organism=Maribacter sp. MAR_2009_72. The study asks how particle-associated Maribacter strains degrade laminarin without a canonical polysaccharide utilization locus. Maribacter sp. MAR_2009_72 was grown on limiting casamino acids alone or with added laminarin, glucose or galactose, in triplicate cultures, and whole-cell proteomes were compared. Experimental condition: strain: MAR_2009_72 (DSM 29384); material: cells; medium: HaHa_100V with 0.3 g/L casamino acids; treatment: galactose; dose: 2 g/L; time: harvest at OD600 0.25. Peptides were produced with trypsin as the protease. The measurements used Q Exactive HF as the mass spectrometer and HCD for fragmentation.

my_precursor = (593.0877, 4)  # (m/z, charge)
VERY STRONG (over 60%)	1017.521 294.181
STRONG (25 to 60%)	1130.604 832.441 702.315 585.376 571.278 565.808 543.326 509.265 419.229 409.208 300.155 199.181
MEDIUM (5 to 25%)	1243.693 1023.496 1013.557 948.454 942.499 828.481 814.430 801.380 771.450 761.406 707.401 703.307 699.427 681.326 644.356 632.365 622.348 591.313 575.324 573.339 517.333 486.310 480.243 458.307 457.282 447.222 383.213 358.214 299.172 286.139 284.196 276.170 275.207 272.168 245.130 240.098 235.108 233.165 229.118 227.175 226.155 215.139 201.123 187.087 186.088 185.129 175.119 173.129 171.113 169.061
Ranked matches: {"KPFIVWGQGIILGQAEDELKK": 0.99}
Calculated mass: 2368.3155 Da | Mass error: +2.6 ppm | Matched intensity: 40% | Backbone bonds with an ion: 15 of 20
Assigned peaks: 226.16 = b(2), 275.21 = y(2), 284.20 = internal GII, 299.17 = internal QGI, 358.21 = internal PFI, 457.28 = internal PFIV, 486.31 = b(4), 509.27 = y(9)^2, 517.33 = y(4), 565.81 = y(10)^2, 585.38 = b(5), 622.35 = y(11)^2, 632.37 = y(5), 707.40 = y(13)^2, 761.41 = y(6), 771.45 = b(6), 814.43 = y(7)-H2O, 828.48 = b(7), 832.44 = y(7), 1013.56 = b(9), 1017.52 = y(9), 1130.60 = y(10), 1243.69 = y(11)